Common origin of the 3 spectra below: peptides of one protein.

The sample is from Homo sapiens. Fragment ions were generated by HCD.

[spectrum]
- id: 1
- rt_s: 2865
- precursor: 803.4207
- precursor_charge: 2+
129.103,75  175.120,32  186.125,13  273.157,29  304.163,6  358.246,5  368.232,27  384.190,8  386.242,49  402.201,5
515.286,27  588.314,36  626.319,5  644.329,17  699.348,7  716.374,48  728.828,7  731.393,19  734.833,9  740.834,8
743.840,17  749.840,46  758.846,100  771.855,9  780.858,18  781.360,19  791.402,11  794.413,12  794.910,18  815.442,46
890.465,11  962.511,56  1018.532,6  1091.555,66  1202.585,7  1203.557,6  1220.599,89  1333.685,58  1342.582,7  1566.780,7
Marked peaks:
1220.599  y10
1091.555  y9
1333.685  y11
962.511  y8
386.242  b4
716.374  y6
815.442  y7
588.314  y5
175.120  y1
273.157  b3
515.286  b5
368.232  b4-H2O
731.393  y12^2+
794.910  precursor-NH3^2+
644.329  b6
186.125  int GK
794.413  precursor-H2O^2+
890.465  b8
791.402  b7
1202.585  y10-H2O
699.348  y6-NH3
304.163  y2
1018.532  b9
626.319  b6-H2O
358.246  a4
Best match: SGKLEEFVQGNLER
Confidence: 99%

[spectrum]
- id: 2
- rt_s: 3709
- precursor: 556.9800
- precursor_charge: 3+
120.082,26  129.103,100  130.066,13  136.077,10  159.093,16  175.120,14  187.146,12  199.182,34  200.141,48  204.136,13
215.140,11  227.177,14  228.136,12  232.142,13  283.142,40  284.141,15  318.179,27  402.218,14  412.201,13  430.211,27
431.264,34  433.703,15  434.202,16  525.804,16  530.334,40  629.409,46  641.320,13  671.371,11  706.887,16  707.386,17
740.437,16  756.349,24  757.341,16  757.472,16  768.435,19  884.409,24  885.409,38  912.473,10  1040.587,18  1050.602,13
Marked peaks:
129.103  y1-H2O
200.141  b2
629.409  y6
530.334  y5
283.142  int PGQ
431.264  y4
430.211  int PGQF
318.179  y3
120.082  F immonium
1040.587  y9
740.437  y7-NH3
159.093  W immonium
204.136  y2
412.201  int PWQ
912.473  b8
Best match: AKPGQFPWQVVLNGK
Confidence: 90%

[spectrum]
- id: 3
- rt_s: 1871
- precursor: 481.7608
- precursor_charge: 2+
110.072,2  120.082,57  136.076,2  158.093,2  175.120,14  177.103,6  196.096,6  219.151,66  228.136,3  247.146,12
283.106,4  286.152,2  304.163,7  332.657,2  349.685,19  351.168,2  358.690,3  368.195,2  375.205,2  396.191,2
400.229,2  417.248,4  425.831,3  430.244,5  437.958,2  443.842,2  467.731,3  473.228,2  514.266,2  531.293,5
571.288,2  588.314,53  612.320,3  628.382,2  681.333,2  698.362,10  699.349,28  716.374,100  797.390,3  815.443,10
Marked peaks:
716.374  y6
219.151  a2
120.082  F immonium
588.314  y5
699.349  y6-NH3
349.685  y6-H2O^2+
175.120  y1
247.146  b2
815.443  y7
698.362  y6-H2O
304.163  y2
531.293  y4
417.248  y3
358.690  y6^2+
228.136  int VQ
514.266  y4-NH3
375.205  b3
286.152  y2-H2O
158.093  y1-NH3
571.288  y5-NH3
Best match: FVQGNLER
Confidence: 99%

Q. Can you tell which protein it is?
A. Coagulation factor IX (F9, P00740).

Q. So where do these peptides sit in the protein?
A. SGKLEEFVQGNLER (49-62), FVQGNLER (55-62), AKPGQFPWQVVLNGK (233-247).

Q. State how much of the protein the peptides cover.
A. The peptides include 29 of the 461 residues of the protein (6%).